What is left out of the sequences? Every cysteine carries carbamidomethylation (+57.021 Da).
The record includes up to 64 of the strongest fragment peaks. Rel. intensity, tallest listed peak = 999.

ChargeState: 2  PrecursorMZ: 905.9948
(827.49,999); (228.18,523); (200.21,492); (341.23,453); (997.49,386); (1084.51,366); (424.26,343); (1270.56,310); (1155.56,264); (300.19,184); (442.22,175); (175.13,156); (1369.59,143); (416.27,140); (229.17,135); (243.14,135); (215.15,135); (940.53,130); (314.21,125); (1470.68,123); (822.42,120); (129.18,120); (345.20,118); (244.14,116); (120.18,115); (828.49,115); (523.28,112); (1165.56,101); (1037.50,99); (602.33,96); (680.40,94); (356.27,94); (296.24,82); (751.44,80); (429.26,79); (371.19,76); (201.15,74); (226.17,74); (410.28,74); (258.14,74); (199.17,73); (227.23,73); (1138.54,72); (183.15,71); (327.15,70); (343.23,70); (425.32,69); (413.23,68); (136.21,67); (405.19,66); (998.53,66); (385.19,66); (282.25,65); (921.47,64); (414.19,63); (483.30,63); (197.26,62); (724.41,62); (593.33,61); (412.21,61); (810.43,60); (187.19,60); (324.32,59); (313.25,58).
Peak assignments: 175.13 y1+ +R | 345.20 y3+ +GL | 416.27 y4+ +A | 602.33 y5+ +W | 827.49 y7+ +PQ | 940.53 y8+ +L | 997.49 y9+ +G | 1084.51 y10+ +S | 1155.56 y11+ +A | 1270.56 y12+ +D | 1369.59 y13+ +V | 1470.68 y14+ +T | 228.18 b2+ +NL | 341.23 b3+ +L | 442.22 b4+ +T | 327.15 y3-H2O+ | 810.43 y7-NH3+ | 1138.54 y11-NH3+ | 424.26 b4-H2O+ | 523.28 b5-H2O+ | 200.21 a2+ | 313.25 a3+ | 828.49 y7+ 13C | 998.53 y9+ 13C
Possible sequences: {"NLLTVDASGLPQWAGLR": 0.99}
Mods: none | Monoisotopic mass: 1809.9737 Da | Mass error: +0.7 ppm | Bonds covered: 13 of 16 | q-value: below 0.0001

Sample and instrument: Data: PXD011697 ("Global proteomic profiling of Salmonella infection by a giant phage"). Sample from Salmonella phage SPN3US. Sample conditions: material: cells; medium: M9CA medium with glucose. Digestion protease: trypsin. Acquired on Orbitrap Fusion Lumos. MS2 resolution: low (0.5 m/z tolerance).